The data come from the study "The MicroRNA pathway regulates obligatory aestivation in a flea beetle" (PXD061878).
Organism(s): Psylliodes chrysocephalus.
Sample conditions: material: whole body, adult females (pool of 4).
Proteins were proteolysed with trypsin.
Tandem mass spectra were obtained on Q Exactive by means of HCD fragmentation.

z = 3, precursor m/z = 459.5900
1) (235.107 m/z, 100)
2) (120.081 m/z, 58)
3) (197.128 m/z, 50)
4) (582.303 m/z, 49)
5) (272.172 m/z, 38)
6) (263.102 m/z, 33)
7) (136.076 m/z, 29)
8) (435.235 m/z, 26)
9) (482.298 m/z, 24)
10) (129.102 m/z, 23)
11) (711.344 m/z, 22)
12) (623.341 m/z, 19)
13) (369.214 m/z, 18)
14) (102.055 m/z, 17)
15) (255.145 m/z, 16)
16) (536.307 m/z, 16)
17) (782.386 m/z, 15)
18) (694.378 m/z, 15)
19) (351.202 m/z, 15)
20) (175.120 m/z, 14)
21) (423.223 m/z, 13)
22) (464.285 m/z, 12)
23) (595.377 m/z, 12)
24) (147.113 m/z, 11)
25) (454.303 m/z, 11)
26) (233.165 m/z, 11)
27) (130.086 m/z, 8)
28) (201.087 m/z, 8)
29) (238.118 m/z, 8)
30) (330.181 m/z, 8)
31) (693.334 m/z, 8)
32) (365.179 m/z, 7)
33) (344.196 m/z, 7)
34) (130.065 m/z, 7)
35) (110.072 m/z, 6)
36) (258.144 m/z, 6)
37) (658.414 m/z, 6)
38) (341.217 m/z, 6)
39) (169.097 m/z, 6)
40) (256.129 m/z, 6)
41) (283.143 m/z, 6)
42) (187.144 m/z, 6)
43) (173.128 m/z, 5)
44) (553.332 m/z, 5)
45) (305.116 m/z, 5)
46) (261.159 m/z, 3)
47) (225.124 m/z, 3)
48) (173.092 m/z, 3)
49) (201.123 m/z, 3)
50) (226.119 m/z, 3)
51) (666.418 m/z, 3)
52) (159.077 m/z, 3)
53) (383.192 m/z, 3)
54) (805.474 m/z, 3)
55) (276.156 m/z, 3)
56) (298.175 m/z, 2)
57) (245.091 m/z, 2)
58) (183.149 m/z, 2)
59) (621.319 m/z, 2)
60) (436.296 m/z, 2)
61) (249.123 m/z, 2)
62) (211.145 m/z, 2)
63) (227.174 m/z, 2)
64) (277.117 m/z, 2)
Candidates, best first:
#1 IPASILAEFYPR | 0.99
Calculated monoisotopic mass: 1375.7500 Da
Mass error: -1.3 ppm
Explained intensity: 57%
Source protein: Vacuolar proton pump subunit B (PSYICH_LOCUS592, A0A9P0CH32)
Residues: 481-492
Organism: Psylliodes chrysocephalus
Order not fixed by the main ion series: I1-P2, A3-S4
Ion assignments: 120.081 [imm(F)], 582.303 [y4], 272.172 [y2], 136.076 [imm(Y)], 435.235 [y3], 482.298 [b5], 711.344 [y5], 623.341 [y11-H2O²⁺], 369.214 [b4], 102.055 [imm(E)], 255.145 [y2-NH3], 782.386 [y6], 351.202 [b4-H2O], 175.120 [y1], 464.285 [b5-H2O], 595.377 [b6], 454.303 [a5], 201.087 [int. AE], 238.118 [int. PAS-H2O], 693.334 [y5-H2O], 341.217 [a4], 169.097 [int. PA], 256.129 [int. PAS], 283.143 [y4-NH3²⁺], 173.128 [int. SI-CO], 553.332 [int. PASILA], 173.092 [int. AE-CO], 201.123 [int. SI], 666.418 [b7], 159.077 [int. AS], 183.149 [a2], 249.123 [int. EF-CO], 211.145 [b2], 227.174 [int. IL], 277.117 [int. EF]